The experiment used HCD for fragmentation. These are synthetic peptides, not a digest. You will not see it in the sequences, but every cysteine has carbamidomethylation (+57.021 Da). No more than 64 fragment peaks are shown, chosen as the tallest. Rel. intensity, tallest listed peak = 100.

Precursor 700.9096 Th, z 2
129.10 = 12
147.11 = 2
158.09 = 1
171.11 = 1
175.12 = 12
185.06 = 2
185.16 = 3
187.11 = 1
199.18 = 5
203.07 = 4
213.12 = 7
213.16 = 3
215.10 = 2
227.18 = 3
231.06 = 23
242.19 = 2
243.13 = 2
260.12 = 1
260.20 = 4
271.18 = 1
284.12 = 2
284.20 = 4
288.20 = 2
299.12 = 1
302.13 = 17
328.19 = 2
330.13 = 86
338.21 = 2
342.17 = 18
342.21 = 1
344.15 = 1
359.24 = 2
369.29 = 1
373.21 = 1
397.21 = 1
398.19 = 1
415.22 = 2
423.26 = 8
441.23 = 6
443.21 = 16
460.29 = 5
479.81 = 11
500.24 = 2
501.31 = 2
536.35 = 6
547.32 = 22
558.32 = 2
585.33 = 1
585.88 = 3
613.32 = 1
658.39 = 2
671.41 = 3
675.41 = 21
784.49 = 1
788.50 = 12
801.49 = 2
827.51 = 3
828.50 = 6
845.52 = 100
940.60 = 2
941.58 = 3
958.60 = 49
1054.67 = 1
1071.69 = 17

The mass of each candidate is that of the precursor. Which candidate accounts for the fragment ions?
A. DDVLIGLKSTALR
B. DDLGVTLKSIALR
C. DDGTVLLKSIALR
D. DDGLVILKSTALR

A.

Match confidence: secure, 99%
Marked peaks: 175.12 (y(1)), 288.20 (y(2)), 359.24 (y(3)), 460.29 (y(4)), 547.32 (y(5)), 675.41 (y(6)), 338.21 (y(6)^2+), 788.50 (y(7)), 845.52 (y(8)), 423.26 (y(8)^2+), 958.60 (y(9)), 479.81 (y(9)^2+), 1071.69 (y(10)), 536.35 (y(10)^2+), 585.88 (y(11)^2+), 231.06 (b(2)), 330.13 (b(3)), 443.21 (b(4)), 613.32 (b(6)), 158.09 (y(1)-NH3), 271.18 (y(2)-NH3), 658.39 (y(6)-NH3), 827.51 (y(8)-H2O), 828.50 (y(8)-NH3), 940.60 (y(9)-H2O), 941.58 (y(9)-NH3), 1054.67 (y(10)-NH3), 203.07 (a(2)), 302.13 (a(3)), 415.22 (a(4)), 585.33 (a(6)), 171.11 (int. IG), 185.16 (int. VL-CO), 187.11 (int. DV-CO), 199.18 (int. LI-CO), 213.16 (int. VL), 215.10 (int. DV), 227.18 (int. LI), 242.19 (int. LK), 260.12 (int. STA), 284.20 (int. LIG), 328.19 (int. DVL), 373.21 (int. STAL)